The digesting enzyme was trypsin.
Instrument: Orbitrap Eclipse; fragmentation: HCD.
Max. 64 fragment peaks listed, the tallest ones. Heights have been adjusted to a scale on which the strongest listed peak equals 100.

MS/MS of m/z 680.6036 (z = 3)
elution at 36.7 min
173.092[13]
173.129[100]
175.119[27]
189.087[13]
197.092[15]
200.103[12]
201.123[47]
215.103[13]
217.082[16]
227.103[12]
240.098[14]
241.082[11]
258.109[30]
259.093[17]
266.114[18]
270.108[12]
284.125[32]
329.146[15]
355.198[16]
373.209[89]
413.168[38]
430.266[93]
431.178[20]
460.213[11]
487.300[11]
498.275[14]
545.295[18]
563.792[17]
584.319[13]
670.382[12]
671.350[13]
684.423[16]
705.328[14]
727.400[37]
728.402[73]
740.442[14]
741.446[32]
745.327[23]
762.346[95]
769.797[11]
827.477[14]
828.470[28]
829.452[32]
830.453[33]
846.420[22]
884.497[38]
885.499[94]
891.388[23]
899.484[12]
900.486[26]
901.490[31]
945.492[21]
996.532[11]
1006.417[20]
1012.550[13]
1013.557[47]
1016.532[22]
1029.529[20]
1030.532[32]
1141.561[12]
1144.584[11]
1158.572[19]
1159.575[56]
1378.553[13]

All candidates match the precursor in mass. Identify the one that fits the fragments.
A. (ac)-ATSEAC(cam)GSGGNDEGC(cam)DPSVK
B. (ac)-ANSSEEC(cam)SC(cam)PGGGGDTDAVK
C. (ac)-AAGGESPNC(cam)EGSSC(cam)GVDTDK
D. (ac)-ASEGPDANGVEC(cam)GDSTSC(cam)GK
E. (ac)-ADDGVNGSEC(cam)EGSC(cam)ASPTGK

The answer is A. Matches among the b and y ions: 10 for A, 1 for B, 0 for C, 0 for D and 0 for E.

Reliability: 0.99
Labelled peaks: {"430.266": "y4", "545.295": "y5", "705.328": "y6", "762.346": "y7", "891.388": "y8", "1006.417": "y9", "1378.553": "y14", "769.797": "y15²⁺", "215.103": "b2", "431.178": "b4", "197.092": "b2-H2O", "284.125": "b3-H2O", "413.168": "b4-H2O"}